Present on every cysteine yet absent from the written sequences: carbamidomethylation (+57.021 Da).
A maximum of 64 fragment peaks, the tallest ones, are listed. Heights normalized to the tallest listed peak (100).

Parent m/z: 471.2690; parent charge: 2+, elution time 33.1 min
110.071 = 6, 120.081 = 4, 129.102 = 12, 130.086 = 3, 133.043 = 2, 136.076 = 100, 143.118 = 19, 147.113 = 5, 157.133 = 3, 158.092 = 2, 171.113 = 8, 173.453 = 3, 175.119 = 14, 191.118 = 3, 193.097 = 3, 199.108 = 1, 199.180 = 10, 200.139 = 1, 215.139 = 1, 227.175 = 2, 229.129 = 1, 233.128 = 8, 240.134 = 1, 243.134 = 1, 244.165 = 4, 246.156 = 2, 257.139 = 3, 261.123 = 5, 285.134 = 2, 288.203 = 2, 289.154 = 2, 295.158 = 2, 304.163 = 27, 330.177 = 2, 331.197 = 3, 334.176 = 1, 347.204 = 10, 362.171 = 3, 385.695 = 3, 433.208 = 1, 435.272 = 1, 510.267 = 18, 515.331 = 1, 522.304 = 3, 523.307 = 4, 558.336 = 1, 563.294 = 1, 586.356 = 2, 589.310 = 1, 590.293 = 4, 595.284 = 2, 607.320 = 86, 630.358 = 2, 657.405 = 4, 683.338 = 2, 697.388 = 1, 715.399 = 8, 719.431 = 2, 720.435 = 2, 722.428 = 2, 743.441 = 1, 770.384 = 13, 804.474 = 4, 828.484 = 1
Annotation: y1 = 175.119, y2 = 288.203, y5 = 558.336, y6 = 657.405, y7 = 804.474, b2 = 285.134, y1-NH3 = 158.092, a2 = 257.139, imm(H) = 110.071, imm(F) = 120.081
Candidate: HFVQAALR, high, 90%
Theoretical neutral mass: 940.5243 Da
Mass error: -0.9 ppm
Matched intensity: 9%
Backbone bonds with an ion: 5 of 7
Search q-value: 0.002
Observed mass: 940.523 Da
Residues whose order the peaks leave open: Q4-A6
Apparently also in the isolation window: GLYPYTAR (2+), giving b2 = 171.113, y2 = 246.156, b3 = 334.176, y3 = 347.204, y4 = 510.267, y5 = 607.320, y6 = 770.384

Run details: Organisms in this study: Sulfurospirillum multivorans and Sulfurospirillum cavolei NBRC 109482. Proteomics of Sulfurospirillum multivorans and Sulfurospirillum cavolei to study fermentative hydrogen production. Cells were grown on pyruvate alone (fermentation) or pyruvate with fumarate as electron acceptor (respiration), and their proteomes were compared to identify the hydrogenase and enzymes involved in fermentation. Conditions of this sample: material: cells; extract: crude extract, short SDS gel cleanup. Proteins were digested with trypsin. Instrument and fragmentation method: Orbitrap Fusion, HCD.